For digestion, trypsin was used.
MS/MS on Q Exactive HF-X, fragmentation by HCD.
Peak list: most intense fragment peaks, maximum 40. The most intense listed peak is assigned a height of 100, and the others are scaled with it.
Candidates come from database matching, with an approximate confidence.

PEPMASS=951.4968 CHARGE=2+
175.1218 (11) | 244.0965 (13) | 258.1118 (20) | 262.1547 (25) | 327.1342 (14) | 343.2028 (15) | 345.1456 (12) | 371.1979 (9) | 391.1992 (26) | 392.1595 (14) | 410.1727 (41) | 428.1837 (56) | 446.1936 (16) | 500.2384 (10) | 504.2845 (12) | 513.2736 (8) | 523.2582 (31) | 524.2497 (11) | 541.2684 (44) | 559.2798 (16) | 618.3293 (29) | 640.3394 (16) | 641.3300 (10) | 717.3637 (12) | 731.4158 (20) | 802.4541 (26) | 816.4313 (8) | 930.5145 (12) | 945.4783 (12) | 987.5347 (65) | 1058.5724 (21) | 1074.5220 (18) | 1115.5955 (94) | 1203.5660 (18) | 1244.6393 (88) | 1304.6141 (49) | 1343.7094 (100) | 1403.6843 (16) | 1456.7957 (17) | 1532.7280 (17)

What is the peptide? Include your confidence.
1) ENTTIVEGAGQALNIESR	99%

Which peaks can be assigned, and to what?
y13	1343.71
y11	1115.60
y12	1244.64
y9	987.53
b4-H2O	428.18
b5-H2O	541.27
y5	618.33
y7	802.45
y3	391.20
y2	262.15
y10	1058.57
y6	731.42
y14	1456.80
b5	559.28
b4	446.19
b6-H2O	640.34
b3-H2O	327.13
b2	244.10
y8	930.51
y4	504.28
b3	345.15
y1	175.12
Another precursor seems to contribute: AEGIEVTEEEVNEEVAR [z=2] - b3 258.11, b4 371.20, b5 500.24, y6 717.36, y7 816.43, y8 945.48, y9 1074.52, y10 1203.57, y11 1304.61, y12 1403.68, y13 1532.73